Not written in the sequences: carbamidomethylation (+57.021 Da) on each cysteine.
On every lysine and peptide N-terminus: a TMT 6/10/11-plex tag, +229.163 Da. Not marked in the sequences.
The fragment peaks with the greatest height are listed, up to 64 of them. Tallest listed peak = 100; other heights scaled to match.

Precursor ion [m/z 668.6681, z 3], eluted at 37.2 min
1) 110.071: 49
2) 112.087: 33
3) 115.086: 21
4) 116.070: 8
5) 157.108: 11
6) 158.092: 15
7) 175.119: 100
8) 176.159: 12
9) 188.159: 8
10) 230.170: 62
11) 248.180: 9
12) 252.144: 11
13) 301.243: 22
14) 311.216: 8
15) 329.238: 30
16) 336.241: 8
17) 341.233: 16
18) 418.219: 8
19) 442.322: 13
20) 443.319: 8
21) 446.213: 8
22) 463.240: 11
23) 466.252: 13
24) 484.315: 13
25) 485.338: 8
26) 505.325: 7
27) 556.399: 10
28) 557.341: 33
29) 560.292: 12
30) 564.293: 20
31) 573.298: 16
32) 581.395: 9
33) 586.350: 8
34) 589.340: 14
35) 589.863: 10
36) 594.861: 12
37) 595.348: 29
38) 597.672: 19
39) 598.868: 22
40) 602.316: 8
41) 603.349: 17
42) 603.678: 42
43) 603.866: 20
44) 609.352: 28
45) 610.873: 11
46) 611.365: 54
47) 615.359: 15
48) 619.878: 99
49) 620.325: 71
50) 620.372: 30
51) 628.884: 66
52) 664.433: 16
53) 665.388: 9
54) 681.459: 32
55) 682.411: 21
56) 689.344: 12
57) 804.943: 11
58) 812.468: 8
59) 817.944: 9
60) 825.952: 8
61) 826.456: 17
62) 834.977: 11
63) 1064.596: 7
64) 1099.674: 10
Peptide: VLRT[+79.9663]PGRQS[+79.9663]PGPGHR
Chance of being right: 0.99
PTMs: phosphorylation on T4 and phosphorylation on S9
Molecular formula: C76[13C]4H137N28[15N]O27P2
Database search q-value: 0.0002
From protein: Axin-1 (AXIN1, O15169)
Protein's organism: Homo sapiens
Precursor neutral mass: 2002.982 Da
Annotation: {"110.071": "imm H", "112.087": "imm R-NH3", "157.108": "y1-H2O", "158.092": "y1-NH3", "175.119": "y1", "230.170": "tag ion", "301.243": "a1", "329.238": "b1", "341.233": "b4-H3PO4^2", "442.322": "b2", "446.213": "internal-PGPGH", "466.252": "y4", "564.293": "y11-H3PO4^2", "581.395": "b3-NH3", "620.325": "y6", "681.459": "b4-H3PO4", "689.344": "y7-H3PO4"}

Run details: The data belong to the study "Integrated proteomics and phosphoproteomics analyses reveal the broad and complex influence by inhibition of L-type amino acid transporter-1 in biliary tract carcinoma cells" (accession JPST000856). The sample was taken from Homo sapiens. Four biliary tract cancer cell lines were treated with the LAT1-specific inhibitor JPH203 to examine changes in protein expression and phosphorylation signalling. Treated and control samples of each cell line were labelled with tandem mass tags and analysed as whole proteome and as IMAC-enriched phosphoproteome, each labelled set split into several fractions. Recorded for this sample: strain: KKU-100; material: biliary tract cancer cells; extract: IMAC phosphopeptide enrichment. The digesting enzyme was trypsin. The peptides were measured on Q Exactive.